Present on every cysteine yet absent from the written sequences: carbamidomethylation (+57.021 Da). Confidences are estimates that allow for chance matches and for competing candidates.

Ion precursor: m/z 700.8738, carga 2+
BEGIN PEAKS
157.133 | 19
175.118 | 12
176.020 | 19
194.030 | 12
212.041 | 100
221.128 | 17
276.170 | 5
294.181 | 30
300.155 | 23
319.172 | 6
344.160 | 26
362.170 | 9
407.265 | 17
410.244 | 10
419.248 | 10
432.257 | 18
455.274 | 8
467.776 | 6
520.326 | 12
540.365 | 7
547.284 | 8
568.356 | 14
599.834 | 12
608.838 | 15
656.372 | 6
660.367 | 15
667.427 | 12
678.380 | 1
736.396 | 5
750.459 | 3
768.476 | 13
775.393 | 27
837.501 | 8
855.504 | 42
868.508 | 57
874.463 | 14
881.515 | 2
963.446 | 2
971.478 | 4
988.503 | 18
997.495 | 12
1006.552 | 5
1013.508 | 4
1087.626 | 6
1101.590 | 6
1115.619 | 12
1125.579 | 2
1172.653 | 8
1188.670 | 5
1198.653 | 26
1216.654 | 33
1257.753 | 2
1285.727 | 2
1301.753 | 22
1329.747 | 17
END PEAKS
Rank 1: AIDLNVDIDISGR - 0.99
Modifications: none | Molecular formula: C59H101N17O22 | Mass error: +1.7 ppm | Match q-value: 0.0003 | Source protein: Complement C3 isoform X1 (LOC106564830, A0A1S3L7F1) | Protein positions: 1280-1292 | Organism: Salmo salar | Neutral mass: 1399.733 Da | Order not shown by the fragments: A1-D3, S11-G12
Fragment annotation: a2 (157.133); y1 (175.118); b3 (300.155); y3 (319.172); y4 (432.257); y5 (547.284); y6 (660.367); y7 (775.393); y8 (874.463); y9-NH3 (971.478); y9 (988.503); y10 (1101.590)

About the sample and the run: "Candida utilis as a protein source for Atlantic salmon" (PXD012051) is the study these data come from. The sample was prepared from Salmo salar. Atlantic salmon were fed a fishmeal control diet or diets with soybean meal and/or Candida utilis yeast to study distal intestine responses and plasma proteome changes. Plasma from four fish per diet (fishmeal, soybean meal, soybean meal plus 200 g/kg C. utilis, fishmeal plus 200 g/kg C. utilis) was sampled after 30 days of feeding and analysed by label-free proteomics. The proteins were cleaved with trypsin. Analysis was carried out on Q Exactive.